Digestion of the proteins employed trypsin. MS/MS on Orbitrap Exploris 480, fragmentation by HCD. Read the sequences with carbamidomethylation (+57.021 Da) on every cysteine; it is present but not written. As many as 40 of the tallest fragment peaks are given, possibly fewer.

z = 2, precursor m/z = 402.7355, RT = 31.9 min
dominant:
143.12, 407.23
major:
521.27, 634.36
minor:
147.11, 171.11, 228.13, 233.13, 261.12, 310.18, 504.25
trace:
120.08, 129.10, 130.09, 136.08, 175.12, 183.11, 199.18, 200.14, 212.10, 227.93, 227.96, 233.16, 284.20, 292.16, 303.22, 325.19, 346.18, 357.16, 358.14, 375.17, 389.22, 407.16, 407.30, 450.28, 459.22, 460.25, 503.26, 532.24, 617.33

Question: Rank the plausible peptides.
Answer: GLLNPYK
Estimated probability: 0.90
Competing matches: GILNPYK (confidence 0.10)

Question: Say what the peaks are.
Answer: 143.12 is a2, 407.23 is y3, 634.36 is y5, 521.27 is y4, 171.11 is b2, 233.13 is internal PY-CO, 228.13 is internal LN, 310.18 is y2, 147.11 is y1, 261.12 is internal PY, 504.25 is y4-NH3, 129.10 is y1-H2O, 375.17 is internal NPY, 136.08 is immonium Y, 130.09 is y1-NH3, 212.10 is internal NP, 389.22 is y3-H2O, 292.16 is y2-H2O, 325.19 is internal LNP, 284.20 is b3, 200.14 is internal LN-CO, 617.33 is y5-NH3